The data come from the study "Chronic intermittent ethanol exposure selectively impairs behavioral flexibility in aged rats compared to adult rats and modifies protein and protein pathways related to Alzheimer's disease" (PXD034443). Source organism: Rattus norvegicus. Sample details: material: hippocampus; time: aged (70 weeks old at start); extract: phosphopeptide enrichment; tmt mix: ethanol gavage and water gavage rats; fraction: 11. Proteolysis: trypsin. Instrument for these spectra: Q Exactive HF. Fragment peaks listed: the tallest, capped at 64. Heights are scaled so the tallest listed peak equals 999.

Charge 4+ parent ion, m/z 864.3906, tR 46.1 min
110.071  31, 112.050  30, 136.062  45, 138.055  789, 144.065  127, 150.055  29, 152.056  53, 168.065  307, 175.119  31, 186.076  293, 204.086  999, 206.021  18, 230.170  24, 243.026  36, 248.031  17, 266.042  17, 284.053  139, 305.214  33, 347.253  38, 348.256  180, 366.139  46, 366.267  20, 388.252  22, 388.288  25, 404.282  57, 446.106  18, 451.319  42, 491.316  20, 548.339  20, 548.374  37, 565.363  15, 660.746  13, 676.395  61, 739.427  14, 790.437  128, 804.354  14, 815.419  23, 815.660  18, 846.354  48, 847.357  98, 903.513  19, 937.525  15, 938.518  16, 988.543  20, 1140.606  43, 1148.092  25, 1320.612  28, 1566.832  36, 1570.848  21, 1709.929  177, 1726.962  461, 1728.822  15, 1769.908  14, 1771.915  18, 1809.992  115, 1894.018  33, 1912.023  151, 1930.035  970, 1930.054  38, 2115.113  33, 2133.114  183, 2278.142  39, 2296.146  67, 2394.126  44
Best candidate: [TMTpro]-VSGQNPTSSNK[TMTpro] plus an N-glycan near 1728 Da; its composition is open (prob. 0.90)
Assignments: 138.055 (ox HexNAc fragment), 144.065 (ox HexNAc fragment), 168.065 (ox HexNAc-2H2O), 186.076 (ox HexNAc-H2O), 204.086 (ox HexNAc), 305.214 (cleaved tag), 366.139 (ox HexHexNAc), 404.282 (b1), 451.319 (y1), 491.316 (b2), 548.339 (b3), 565.363 (y2), 676.395 (b4), 739.427 (y4), 790.437 (b5), 937.525 (y6), 988.543 (b7), 1148.092 (Y3^2+), 1726.962 (Y0), 1930.035 (Y1), 2133.114 (Y2)